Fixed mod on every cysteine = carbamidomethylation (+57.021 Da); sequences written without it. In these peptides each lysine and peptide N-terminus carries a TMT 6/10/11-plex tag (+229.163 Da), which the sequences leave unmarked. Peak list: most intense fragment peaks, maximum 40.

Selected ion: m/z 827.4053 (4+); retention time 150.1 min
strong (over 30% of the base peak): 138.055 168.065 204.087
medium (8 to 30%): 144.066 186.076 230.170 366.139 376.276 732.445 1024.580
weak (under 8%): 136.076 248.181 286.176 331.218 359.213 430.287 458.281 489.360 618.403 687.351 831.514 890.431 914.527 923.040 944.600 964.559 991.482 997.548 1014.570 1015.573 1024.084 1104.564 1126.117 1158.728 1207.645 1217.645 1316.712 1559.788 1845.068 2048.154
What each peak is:
  138.055 oxonium HexNAc fragment
  144.066 oxonium HexNAc fragment
  168.065 oxonium HexNAc-2H2O
  186.076 oxonium HexNAc-H2O
  204.087 oxonium HexNAc
  230.170 cleaved tag
  331.218 a1
  359.213 b1
  366.139 oxonium HexHexNAc
  376.276 y1
  430.287 a2
  458.281 b2
  489.360 y2
  618.403 y3
  687.351 b4
  732.445 y4
  831.514 y5
  923.040 Y0²⁺
  944.600 y6
  997.548 b7-NH3
  1014.570 b7
  1015.573 b7 M+1
  1024.580 Y1²⁺
  1126.117 Y2²⁺
  1158.728 y8
  1845.068 Y0
  2048.154 Y1
Ranked matches:
  EVN[Glycan:HexNAc4Hex4]DTLLVNELK selected as M+1 [90%]
Mods: an N-glycan of composition HexNAc4Hex4 on N3; Elemental formula: C132[13C]8H235N21[15N]2O66; Intensity explained: 91%; Bond coverage: 9 of 11; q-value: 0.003; Protein: Periostin (POSTN, Q15063); Location: 597-608; Taxon: Homo sapiens; Residues whose order the peaks leave open: N3-D4, T5-L6

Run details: Source organism: Homo sapiens. For digestion, trypsin was used. The spectra come from Q Exactive, and fragmentation was by HCD.